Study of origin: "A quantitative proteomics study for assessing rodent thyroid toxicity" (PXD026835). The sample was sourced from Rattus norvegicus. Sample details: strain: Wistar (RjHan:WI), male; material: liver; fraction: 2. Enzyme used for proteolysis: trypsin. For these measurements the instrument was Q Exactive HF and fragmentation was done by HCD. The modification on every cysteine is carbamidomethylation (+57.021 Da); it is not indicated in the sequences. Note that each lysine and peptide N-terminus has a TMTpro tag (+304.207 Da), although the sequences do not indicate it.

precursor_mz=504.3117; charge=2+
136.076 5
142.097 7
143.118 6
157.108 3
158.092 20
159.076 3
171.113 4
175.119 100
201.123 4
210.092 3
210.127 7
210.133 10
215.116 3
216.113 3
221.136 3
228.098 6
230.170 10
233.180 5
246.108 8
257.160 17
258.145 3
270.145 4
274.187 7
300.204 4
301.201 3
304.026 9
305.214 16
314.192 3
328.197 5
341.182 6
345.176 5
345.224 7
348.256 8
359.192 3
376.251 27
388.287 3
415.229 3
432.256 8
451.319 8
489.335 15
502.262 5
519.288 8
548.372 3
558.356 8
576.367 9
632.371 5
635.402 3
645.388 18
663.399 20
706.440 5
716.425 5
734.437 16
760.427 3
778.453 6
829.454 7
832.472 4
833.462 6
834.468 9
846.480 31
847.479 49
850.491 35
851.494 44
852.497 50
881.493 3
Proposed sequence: AISSAVR
Est. probability: 99%
Alternatives: nothing close
Chemical formula: C37[13C]7H79N11[15N]2O13; Calculated monoisotopic mass: 1006.6096 Da; Precursor mass error: -0.7 ppm; Share of listed intensity explained: 53%; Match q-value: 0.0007; Precursor neutral mass: 1006.609 Da; Stretches of unproven order: none
Ions assigned: 175.119 y1, 274.187 y2, 345.224 y3, 432.256 y4, 519.288 y5, 632.371 y6, 376.251 b1, 489.335 b2, 576.367 b3, 663.399 b4, 734.437 b5, 157.108 y1-H2O, 158.092 y1-NH3, 257.160 y2-NH3, 328.197 y3-NH3, 415.229 y4-NH3, 502.262 y5-NH3, 558.356 b3-H2O, 645.388 b4-H2O, 716.425 b5-H2O, 348.256 a1, 548.372 a3, 635.402 a4, 706.440 a5, 143.118 AV-CO internal, 159.076 SA internal, 171.113 AV internal, 201.123 IS internal, 228.098 SSA-H2O internal, 246.108 SSA internal, 258.145 SAV internal, 345.176 SSAV internal, 359.192 ISSA internal, 305.214 whole tag